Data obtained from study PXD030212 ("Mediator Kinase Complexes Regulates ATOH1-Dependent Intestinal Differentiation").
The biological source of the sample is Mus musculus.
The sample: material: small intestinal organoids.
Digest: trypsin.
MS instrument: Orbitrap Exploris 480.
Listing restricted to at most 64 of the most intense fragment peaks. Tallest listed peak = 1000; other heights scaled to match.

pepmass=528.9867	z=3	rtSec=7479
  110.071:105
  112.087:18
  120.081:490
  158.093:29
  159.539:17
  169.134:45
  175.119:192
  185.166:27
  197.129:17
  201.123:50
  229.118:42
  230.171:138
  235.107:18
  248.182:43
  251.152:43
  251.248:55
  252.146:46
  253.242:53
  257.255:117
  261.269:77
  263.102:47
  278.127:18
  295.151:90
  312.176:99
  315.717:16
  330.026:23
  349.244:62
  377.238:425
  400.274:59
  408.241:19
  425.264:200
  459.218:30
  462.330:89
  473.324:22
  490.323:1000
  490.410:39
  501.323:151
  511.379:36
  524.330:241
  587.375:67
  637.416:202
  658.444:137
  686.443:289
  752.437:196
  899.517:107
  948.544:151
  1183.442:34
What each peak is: immonium H 110.071, immonium R-NH3 112.087, immonium F 120.081, y1-NH3 158.093, internal PV-CO 169.134, y1 175.119, internal PV 197.129, internal DI-CO 201.123, internal DI 229.118, tag ion 230.171, internal FD-CO 235.107, internal IH 251.152, internal FD 263.102, y2-NH3 295.151, y2 312.176, a1 349.244, b1 377.238, y3-NH3 408.241, y3 425.264, a2 462.330, b2 490.323, y4 524.330, b3 587.375, y5 637.416, b4 686.443, y6 752.437, y7 899.517, b6 948.544
Matches:
1) [+229.1629]-FLPVFDIVIHR - 99%
Formula: C75[13C]4H122N17[15N]O16
Calculated monoisotopic mass: 1583.9391 Da
Precursor mass error: -0.5 ppm
From protein: Mediator of RNA polymerase II transcription subunit 23 (Med23, Q80YQ2)
Residues: 963-973
Taxon: Mus musculus
Residues whose order the peaks leave open: none